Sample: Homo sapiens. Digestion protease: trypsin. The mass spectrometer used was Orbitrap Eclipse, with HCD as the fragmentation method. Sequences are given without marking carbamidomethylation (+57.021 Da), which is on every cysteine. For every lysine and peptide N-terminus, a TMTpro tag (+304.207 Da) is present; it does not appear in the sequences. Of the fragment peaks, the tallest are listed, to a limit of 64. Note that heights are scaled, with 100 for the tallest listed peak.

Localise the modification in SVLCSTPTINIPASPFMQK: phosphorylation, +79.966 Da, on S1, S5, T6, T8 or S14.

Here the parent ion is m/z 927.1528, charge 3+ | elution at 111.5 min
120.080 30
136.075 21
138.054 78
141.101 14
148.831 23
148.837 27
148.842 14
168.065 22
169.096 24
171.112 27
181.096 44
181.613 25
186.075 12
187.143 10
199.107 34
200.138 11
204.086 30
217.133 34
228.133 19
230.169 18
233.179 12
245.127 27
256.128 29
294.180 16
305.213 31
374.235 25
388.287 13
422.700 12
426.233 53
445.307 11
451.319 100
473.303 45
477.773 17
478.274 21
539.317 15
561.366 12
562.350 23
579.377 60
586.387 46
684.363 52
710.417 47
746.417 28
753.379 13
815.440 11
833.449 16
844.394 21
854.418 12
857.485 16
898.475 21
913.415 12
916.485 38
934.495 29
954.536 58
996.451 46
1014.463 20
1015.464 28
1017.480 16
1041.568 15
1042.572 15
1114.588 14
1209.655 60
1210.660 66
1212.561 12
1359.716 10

Assigned site S1: S[+79.9663]VLCSTPTINIPASPFMQK. b3 at 684.363 and b4 at 844.394 can be matched with the modification on S1, but not with it on S5. Supporting ion data: b3 at 684.363 and b4 at 844.394. Fit: S1, not T6. The signal assigned to b3 at 684.363 and b4 at 844.394 is compatible with S1 and not with T8.

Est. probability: 0.99
Assigned peaks: 451.319 y1; 1210.660 y8+i; 579.377 y2; 1209.655 y8; 954.536 y5; 426.233 internal PTIN; 684.363 b3; 710.417 y3; 586.387 b3-H3PO4; 473.303 b2-H3PO4; 181.096 internal TP-H2O; 199.107 internal TP; 217.133 internal PF-CO; 305.213 cleaved tag; 120.080 immonium F; 934.495 b6-H3PO4; 256.128 internal PAS; 746.417 b4-H3PO4; 245.127 internal PF; 171.112 internal TP-CO; 169.096 internal PA; 562.350 y2-NH3; 844.394 b4; 1014.463 b6-H2O; 228.133 internal IN; 477.773 y5^2; 833.449 b5-H3PO4; 857.485 y4; 1042.572 y6+i; 539.317 internal PTINI; 1041.568 y6; 141.101 internal PA-CO; 1212.561 b8-H2O; 561.366 y2-H2O; 913.415 b5-H2O; 200.138 internal IN-CO; 1359.716 b10-H3PO4